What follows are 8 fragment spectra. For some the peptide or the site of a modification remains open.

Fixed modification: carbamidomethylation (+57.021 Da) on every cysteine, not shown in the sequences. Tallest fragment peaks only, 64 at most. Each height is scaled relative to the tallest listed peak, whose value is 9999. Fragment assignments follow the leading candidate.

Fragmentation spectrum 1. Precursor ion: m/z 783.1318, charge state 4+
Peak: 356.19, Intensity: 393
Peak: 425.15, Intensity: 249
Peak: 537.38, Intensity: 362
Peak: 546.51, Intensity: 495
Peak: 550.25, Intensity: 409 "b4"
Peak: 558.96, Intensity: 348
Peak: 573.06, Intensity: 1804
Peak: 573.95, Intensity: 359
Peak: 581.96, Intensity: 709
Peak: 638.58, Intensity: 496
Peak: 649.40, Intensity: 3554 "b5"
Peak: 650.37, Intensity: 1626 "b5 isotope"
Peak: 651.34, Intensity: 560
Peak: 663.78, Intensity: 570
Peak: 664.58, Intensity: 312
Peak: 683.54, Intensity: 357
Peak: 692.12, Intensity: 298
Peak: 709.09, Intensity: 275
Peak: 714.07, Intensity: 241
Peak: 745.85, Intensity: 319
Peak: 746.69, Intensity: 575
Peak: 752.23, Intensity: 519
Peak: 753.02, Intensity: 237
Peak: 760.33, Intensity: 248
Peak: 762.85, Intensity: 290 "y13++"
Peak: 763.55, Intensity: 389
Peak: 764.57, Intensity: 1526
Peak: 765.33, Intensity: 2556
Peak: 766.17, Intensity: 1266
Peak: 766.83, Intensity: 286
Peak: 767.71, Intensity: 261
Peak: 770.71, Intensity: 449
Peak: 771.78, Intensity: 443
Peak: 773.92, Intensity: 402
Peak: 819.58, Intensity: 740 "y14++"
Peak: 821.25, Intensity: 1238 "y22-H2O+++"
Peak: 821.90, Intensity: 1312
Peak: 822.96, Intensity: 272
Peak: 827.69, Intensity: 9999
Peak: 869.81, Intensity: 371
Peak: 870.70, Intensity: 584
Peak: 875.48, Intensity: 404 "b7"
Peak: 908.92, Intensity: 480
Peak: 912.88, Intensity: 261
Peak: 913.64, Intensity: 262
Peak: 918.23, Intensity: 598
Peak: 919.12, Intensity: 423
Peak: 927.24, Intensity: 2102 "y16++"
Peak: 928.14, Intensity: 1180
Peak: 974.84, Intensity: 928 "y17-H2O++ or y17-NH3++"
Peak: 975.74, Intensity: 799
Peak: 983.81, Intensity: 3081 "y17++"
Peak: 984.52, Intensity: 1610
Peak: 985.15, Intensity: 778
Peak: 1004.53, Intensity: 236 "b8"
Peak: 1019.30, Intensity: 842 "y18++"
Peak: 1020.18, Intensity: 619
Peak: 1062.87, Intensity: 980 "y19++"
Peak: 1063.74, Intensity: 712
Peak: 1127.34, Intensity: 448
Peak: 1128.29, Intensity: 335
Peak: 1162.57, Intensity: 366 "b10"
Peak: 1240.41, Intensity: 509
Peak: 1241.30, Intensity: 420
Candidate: RMDFVPEESAINTLSIEVDKDTMDMLK selected as M+2 [high, 98%]
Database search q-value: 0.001; Taxon: Chlamydomonas reinhardtii; Order taken from the database: R1-F4, P6-E7, N12-T13, S15-K27

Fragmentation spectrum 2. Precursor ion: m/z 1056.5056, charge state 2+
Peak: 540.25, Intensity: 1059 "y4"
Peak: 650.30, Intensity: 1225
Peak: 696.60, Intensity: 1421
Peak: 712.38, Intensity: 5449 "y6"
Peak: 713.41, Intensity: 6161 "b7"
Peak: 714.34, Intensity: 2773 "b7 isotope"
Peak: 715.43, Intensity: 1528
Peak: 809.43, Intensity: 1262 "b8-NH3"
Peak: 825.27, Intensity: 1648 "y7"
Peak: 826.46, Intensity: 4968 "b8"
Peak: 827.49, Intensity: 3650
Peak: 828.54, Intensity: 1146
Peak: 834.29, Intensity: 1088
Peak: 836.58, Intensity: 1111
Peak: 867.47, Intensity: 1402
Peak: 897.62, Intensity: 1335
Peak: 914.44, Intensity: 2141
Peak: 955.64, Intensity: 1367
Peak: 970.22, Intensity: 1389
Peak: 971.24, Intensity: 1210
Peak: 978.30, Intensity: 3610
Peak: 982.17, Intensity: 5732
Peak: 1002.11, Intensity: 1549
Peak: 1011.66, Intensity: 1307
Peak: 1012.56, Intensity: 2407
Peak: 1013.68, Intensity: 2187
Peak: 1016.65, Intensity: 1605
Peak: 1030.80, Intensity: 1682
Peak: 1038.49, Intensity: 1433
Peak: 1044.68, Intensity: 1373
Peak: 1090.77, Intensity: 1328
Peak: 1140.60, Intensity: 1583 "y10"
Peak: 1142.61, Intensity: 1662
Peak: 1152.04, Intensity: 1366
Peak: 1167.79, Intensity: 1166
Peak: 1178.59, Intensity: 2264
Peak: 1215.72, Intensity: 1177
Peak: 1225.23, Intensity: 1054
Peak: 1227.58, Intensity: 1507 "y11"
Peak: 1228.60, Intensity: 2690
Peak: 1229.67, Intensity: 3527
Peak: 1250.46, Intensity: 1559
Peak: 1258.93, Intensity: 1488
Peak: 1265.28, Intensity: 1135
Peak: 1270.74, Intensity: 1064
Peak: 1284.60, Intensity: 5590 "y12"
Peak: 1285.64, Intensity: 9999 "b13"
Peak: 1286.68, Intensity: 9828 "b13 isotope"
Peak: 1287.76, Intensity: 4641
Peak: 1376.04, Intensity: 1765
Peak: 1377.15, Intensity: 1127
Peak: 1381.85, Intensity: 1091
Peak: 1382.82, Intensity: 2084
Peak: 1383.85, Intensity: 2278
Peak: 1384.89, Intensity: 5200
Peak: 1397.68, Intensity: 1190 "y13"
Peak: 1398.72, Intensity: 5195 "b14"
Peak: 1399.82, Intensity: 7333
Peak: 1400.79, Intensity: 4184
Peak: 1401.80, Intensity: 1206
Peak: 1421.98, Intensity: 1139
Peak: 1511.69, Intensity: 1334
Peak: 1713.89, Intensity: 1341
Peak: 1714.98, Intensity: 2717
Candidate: NAVLSDILGSEDALGDMDFK selected as M+2 [medium, 80%] / N(deam)AVLSDILGSEDALGDMDFK selected as M+1 [very low, 10%]

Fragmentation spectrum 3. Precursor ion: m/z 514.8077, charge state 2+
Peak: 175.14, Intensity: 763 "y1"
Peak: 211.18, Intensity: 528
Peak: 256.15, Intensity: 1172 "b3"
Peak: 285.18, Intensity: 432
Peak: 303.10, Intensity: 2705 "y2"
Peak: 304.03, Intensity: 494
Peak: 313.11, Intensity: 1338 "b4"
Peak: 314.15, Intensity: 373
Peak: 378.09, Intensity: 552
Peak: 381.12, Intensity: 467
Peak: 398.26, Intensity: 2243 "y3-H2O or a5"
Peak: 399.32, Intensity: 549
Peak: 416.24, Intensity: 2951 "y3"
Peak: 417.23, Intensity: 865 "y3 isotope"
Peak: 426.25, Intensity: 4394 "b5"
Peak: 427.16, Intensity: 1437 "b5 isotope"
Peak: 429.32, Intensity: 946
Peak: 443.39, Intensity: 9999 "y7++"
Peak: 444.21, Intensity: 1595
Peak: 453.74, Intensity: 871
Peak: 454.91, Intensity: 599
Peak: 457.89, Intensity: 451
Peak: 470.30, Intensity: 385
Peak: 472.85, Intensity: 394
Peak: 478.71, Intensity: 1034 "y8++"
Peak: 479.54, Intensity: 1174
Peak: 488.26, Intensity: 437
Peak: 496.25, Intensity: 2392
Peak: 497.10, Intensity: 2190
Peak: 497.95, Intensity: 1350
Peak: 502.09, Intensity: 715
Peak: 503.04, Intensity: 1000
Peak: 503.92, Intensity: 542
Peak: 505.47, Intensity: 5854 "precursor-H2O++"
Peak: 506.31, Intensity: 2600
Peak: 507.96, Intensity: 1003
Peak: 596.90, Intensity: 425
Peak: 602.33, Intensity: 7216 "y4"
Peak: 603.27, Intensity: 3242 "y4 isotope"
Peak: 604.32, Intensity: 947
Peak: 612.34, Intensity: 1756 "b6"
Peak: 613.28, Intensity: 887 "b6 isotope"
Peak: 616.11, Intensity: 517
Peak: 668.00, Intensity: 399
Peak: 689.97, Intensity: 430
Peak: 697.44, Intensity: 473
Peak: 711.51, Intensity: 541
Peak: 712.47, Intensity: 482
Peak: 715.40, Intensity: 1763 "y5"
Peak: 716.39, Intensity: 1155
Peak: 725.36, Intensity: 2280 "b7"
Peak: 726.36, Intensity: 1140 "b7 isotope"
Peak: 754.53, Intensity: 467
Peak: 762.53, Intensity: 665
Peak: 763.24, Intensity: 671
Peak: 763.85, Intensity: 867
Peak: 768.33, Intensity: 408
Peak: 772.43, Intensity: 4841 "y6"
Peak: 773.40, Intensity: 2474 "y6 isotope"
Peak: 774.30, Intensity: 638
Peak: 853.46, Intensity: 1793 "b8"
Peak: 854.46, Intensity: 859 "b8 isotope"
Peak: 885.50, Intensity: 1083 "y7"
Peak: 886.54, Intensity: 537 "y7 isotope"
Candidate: AALGLWLQR selected as M+1 [high, 99%]
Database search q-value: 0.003; Taxon: Chlamydomonas reinhardtii; Order taken from the database: none

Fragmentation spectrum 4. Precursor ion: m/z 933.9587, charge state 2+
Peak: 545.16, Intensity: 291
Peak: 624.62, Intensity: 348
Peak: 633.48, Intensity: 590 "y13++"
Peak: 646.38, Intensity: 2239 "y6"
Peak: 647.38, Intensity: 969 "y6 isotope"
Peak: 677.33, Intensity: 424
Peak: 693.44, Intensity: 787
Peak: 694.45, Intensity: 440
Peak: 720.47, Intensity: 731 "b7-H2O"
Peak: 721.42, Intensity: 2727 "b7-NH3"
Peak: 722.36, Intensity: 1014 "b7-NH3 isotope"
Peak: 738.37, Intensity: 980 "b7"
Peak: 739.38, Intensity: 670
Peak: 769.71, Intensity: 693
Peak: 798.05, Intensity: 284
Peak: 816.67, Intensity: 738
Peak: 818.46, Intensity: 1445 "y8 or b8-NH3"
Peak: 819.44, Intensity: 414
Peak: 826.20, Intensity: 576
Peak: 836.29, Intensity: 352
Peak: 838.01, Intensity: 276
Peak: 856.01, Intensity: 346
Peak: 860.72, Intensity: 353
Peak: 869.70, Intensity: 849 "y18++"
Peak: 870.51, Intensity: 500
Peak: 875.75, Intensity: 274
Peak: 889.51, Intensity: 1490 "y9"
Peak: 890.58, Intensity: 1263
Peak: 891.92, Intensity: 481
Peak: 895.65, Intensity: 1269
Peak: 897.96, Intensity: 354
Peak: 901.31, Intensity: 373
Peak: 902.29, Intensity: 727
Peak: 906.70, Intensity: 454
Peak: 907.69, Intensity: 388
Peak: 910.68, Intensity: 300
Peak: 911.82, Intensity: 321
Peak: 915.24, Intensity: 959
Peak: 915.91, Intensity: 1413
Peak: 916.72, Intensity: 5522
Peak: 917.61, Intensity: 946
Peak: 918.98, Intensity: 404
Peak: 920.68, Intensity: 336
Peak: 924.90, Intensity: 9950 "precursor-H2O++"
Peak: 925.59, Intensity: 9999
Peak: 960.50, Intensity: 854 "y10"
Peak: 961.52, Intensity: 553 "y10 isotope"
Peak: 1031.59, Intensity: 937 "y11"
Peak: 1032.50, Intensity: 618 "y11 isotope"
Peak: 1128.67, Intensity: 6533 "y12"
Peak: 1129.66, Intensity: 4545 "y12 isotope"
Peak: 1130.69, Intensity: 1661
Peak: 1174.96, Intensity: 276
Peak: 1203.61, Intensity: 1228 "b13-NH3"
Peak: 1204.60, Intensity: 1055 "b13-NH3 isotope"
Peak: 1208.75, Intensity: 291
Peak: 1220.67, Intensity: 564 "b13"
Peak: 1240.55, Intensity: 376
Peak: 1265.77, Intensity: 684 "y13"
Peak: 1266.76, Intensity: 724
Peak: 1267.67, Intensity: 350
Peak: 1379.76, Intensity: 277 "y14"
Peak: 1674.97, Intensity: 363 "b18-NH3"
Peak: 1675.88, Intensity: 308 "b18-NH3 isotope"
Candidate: QSLSANHPAAAGDTAAVER selected as M+1 [medium, 80%] / QSLSAN(deam)HPAAAGDTAAVER [very low, 20%]
Taxon: Chlamydomonas reinhardtii

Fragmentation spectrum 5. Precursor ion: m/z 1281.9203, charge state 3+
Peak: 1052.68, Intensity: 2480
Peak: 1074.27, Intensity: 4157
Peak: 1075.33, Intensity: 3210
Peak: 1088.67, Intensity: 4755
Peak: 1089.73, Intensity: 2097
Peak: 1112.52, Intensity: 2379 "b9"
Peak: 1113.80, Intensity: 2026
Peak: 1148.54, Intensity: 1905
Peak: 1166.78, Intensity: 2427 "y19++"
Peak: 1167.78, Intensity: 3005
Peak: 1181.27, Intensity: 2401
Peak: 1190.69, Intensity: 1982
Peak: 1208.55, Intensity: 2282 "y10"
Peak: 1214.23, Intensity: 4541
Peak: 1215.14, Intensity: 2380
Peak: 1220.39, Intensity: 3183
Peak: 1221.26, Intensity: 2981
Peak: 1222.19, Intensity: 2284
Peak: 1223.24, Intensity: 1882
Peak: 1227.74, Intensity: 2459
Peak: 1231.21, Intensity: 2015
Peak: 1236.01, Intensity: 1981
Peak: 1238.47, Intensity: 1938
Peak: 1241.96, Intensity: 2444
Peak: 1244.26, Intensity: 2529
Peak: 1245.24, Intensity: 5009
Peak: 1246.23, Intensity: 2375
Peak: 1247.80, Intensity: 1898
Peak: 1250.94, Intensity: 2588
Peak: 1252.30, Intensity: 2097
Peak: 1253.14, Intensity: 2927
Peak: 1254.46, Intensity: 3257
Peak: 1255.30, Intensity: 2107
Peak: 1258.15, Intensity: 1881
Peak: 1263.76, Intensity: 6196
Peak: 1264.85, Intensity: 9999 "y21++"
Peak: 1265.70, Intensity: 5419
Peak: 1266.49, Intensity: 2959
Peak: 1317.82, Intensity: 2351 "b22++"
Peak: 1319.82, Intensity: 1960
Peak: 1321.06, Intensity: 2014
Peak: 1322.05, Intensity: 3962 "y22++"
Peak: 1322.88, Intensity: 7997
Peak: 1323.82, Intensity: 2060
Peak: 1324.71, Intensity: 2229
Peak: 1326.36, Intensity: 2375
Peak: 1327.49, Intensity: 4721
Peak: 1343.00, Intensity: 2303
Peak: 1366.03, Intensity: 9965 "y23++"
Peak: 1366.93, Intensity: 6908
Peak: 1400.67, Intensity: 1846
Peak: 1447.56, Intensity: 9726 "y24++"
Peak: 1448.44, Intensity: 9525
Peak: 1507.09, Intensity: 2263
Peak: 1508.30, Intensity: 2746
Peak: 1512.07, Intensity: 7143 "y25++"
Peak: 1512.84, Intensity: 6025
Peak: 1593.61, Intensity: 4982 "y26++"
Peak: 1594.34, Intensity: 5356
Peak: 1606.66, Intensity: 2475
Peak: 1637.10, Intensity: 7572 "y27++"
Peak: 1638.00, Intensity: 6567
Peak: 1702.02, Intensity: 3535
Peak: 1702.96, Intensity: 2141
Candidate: AIQQESYEYSDPVTQFLECVFVHYDFDGAQQK selected as M+2 [low, 60%] / AIQQESYEYSDPVTQ(deam)FLECVFVHYDFDGAQQK selected as M+1 [very low, 10%] / AIQQESYEYSDPVTQFLECVFVHYDFDGAQ(deam)QK selected as M+1 [very low, 5%] / AIQQESYEYSDPVTQFLECVFVHYDFDGAQQ(deam)K selected as M+1 [very low, 5%]
Taxon: Chlamydomonas reinhardtii

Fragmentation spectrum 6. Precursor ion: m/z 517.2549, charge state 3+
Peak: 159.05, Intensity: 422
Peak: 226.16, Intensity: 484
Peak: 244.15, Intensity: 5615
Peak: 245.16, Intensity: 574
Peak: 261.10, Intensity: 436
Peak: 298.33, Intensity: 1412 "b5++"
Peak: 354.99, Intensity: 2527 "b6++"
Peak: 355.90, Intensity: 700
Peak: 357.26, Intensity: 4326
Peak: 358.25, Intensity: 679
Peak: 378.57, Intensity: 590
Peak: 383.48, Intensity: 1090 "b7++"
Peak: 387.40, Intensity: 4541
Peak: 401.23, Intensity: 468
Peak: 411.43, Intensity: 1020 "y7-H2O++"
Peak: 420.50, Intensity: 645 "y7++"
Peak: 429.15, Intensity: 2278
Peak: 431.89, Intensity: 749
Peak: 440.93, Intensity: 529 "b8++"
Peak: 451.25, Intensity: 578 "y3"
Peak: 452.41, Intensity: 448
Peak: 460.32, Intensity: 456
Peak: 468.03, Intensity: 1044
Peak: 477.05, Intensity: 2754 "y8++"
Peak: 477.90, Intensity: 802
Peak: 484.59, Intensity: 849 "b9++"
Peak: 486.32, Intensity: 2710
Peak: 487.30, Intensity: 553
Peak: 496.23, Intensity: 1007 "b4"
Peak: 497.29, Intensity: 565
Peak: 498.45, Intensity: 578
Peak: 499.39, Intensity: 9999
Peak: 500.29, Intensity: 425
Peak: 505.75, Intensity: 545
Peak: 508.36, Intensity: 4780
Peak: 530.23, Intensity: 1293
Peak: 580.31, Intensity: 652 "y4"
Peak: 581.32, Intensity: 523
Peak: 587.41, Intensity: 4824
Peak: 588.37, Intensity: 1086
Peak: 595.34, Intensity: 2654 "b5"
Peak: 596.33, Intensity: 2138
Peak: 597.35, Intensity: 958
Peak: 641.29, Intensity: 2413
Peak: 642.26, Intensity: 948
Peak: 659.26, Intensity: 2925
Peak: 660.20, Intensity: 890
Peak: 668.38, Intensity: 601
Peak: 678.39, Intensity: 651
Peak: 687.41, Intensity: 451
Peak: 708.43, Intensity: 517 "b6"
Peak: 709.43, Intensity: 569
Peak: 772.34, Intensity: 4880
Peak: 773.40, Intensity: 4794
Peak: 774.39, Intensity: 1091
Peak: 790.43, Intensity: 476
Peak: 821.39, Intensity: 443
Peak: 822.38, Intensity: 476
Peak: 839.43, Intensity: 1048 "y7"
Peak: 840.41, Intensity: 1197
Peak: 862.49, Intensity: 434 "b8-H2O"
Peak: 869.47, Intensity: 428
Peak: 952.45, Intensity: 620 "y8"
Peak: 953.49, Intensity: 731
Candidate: HMNLVLGDSEEFR selected as M+3 [fairly high, 85%] / another sequence or form [very low, 15%]
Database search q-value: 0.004; Taxon: Chlamydomonas reinhardtii; Order taken from the database: H1-L4, E11-R13

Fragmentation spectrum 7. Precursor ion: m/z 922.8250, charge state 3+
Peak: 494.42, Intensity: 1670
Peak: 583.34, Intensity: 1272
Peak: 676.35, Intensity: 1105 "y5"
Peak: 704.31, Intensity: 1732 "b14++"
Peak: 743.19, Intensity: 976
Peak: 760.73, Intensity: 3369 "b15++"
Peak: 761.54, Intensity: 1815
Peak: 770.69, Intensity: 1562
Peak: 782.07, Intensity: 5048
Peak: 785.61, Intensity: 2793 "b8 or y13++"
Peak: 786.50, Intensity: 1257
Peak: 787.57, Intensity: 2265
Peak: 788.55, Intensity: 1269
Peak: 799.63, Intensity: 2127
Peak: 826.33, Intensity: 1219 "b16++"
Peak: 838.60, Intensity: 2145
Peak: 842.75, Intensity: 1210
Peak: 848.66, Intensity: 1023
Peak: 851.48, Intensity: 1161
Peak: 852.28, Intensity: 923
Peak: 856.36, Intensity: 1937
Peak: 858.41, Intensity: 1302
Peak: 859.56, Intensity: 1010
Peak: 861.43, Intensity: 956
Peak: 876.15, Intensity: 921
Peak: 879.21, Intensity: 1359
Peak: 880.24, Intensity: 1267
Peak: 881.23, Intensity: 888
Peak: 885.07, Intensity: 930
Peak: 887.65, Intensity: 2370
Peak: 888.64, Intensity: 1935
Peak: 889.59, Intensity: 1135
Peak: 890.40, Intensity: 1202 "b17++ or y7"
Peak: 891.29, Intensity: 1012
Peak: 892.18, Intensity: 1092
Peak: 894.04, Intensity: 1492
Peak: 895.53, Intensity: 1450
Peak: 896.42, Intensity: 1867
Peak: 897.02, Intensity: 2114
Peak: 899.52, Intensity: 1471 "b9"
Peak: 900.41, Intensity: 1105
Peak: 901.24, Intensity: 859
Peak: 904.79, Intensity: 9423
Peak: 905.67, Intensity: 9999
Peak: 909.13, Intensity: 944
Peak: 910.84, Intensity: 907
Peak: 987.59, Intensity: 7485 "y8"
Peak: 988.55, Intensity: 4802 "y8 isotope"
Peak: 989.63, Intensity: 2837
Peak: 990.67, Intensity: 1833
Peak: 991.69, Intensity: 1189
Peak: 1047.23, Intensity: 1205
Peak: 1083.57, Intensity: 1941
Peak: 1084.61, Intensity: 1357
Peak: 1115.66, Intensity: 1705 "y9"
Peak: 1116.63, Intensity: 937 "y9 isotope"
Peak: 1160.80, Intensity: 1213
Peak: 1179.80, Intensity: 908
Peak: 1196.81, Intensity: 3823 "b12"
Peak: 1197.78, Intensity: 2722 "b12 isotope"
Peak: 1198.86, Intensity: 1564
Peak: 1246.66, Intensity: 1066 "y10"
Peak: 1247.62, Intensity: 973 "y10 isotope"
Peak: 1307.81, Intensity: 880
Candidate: ELGAGPLFNAILPLLMQPTLEDQER selected as M+1 [fairly high, 85%] / another sequence or form [very low, 15%]
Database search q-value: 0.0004; Taxon: Chlamydomonas reinhardtii; Order taken from the database: E1-N9, A10-L12, P13-L14, P18-L20, E21-R25

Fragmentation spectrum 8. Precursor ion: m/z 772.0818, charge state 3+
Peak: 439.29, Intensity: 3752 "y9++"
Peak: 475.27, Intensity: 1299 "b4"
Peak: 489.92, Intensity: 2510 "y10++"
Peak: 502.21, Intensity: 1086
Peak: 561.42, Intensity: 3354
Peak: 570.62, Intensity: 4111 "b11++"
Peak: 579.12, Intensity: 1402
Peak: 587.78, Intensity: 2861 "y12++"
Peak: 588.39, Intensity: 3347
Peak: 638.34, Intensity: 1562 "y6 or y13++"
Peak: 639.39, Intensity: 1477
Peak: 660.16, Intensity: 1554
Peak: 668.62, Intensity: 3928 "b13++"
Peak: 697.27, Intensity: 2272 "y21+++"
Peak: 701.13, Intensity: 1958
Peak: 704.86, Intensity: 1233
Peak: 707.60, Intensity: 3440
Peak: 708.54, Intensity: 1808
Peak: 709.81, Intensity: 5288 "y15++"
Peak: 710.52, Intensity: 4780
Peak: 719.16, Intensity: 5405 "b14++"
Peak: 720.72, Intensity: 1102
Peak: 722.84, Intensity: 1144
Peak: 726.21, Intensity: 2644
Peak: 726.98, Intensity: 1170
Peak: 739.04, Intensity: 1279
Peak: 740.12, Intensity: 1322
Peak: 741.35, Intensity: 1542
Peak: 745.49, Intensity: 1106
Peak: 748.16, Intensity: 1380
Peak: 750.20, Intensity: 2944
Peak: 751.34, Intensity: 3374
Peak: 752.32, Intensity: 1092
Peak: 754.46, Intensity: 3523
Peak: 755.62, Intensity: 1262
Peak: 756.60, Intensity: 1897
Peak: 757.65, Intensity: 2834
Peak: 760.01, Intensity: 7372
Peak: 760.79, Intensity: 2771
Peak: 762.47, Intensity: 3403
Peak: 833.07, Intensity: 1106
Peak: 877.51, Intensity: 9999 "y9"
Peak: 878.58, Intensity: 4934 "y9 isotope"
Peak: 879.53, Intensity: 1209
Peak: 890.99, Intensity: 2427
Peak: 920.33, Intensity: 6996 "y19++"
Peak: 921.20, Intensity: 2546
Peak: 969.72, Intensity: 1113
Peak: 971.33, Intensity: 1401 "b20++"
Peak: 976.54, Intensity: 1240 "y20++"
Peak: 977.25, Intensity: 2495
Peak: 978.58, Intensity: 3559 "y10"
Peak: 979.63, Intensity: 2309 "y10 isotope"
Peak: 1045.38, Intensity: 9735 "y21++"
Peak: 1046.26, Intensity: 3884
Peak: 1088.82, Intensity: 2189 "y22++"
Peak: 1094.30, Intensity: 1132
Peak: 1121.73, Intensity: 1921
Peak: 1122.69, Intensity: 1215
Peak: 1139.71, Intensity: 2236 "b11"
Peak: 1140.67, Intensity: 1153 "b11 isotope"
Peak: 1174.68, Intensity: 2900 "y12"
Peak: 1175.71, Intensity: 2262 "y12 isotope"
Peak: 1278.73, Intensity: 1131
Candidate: HSHIPRPAAATPVTPAAGHATPR selected as M+1 [fairly high, 90%]
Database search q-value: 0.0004; Taxon: Chlamydomonas reinhardtii; Order taken from the database: P5-A8, A9-T11, P12-V13, P15-A20, T21-R23

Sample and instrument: The material is from Chlamydomonas reinhardtii. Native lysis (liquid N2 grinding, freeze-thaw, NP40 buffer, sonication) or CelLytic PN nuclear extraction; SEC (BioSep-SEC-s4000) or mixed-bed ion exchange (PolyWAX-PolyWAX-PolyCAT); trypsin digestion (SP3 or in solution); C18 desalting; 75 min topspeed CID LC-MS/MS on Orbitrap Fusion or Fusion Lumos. Protein cleavage by trypsin. Fragment masses are of low resolution, good to about 0.5 m/z.